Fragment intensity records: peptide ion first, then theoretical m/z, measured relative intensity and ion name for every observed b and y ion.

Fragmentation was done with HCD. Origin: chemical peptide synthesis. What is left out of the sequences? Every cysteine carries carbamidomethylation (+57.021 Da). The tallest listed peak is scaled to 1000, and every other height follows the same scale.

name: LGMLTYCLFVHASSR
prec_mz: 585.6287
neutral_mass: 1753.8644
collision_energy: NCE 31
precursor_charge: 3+
171.1128,278 <b_2>
175.1190,167 <y_1>
279.1432,136 <y_5^2>
302.1533,357 <b_3>
349.1830,79 <y_3>
402.2116,63 <y_7^2>
420.2201,343 <y_4>
516.2850,42 <b_5>
538.7689,429 <y_9^2>
557.2791,710 <y_5>
620.3006,514 <y_10^2>
656.3475,554 <y_6>
670.8244,1000 <y_11^2>
727.3665,593 <y_12^2>
792.8867,70 <y_13^2>
803.4158,631 <y_7>
821.3975,396 <y_14^2>
916.4999,396 <y_8>
1076.5305,438 <y_9>
1239.5939,154 <y_10>
1340.6416,64 <y_11>
END

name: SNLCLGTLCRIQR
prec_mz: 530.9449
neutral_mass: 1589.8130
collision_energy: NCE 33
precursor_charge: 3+
175.1190,196 <y_1>
202.0822,430 <b_2>
303.1775,19 <y_2>
315.1663,210 <b_3>
366.7003,14 <y_5^2>
416.2616,37 <y_3>
423.2423,24 <y_6^2>
473.7662,49 <y_7^2>
502.2769,621 <y_8^2>
558.8190,800 <y_9^2>
638.8343,1000 <y_10^2>
695.3763,736 <y_11^2>
752.3978,23 <y_12^2>
END

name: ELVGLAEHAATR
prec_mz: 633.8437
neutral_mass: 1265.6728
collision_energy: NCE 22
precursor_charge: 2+
175.1190,55 <y_1>
243.1339,435 <b_2>
276.1666,59 <y_2>
342.2024,155 <b_3>
347.2037,106 <y_3>
378.1934,11 <y_7^2>
399.2238,131 <b_4>
418.2408,119 <y_4>
434.7354,49 <y_8^2>
463.2462,476 <y_9^2>
512.3079,197 <b_5>
512.7803,1000 <y_10^2>
555.2997,239 <y_5>
569.3224,144 <y_11^2>
583.3450,109 <b_6>
684.3423,329 <y_6>
712.3876,91 <b_7>
755.3795,681 <y_7>
849.4465,67 <b_8>
868.4636,128 <y_8>
920.4836,52 <b_9>
925.4850,523 <y_9>
991.5208,43 <b_10>
1024.5535,171 <y_10>
1092.5684,31 <b_11>
END